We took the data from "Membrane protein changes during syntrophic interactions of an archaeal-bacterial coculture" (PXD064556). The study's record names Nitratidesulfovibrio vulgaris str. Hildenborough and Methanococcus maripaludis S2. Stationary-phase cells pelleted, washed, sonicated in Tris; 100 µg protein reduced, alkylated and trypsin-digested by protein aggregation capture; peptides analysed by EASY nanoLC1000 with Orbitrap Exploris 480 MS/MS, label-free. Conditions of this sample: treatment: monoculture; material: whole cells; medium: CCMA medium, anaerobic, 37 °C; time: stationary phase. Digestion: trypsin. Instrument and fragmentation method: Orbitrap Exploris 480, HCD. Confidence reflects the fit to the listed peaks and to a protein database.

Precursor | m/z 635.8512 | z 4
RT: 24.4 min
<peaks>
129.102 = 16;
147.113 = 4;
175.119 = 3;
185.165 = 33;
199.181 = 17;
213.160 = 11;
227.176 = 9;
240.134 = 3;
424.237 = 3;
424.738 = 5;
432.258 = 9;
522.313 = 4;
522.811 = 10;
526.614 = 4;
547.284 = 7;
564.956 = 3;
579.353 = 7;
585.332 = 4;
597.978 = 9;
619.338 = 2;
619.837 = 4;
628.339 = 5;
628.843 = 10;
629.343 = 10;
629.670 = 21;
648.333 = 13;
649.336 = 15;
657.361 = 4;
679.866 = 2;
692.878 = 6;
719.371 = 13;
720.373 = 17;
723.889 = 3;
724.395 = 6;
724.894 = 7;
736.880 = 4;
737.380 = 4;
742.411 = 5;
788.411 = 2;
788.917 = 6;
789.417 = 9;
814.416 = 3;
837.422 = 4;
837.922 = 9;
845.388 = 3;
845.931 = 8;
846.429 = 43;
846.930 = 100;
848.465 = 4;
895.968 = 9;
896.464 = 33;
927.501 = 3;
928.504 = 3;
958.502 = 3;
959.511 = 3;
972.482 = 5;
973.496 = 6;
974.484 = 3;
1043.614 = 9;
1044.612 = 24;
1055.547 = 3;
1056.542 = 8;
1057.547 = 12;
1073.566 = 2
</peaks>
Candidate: ALEKMGVTQVVAGSPIGPNKDTSIK - fairly confident
Chemical formula: C110H190N30O36S | Theoretical neutral mass: 2539.3680 Da | Error: +3.0 ppm | Share of listed intensity explained: 11% | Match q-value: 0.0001 | Neutral mass: 2539.376 Da | Order not shown by the fragments: A1-Q9, P15-I16, G17-I24
Peaks accounted for:
mz,ion
147.113,y1+
959.511,y9+
585.332,y11++
628.843,y12++
657.361,y13++
692.878,y14++
742.411,y15++
958.502,b9+
129.102,y1-H2O+
788.411,y7-NH3+
619.837,y12-H2O++
629.343,y12++ isotope
Likely co-fragmented peptide: LVDEARELEKATDAVSR/3 at m/z 634.67, with y1+ 175.119, b2+ 213.160, y4+ 432.258, y5+ 547.284, y6+ 648.333, y7+ 719.371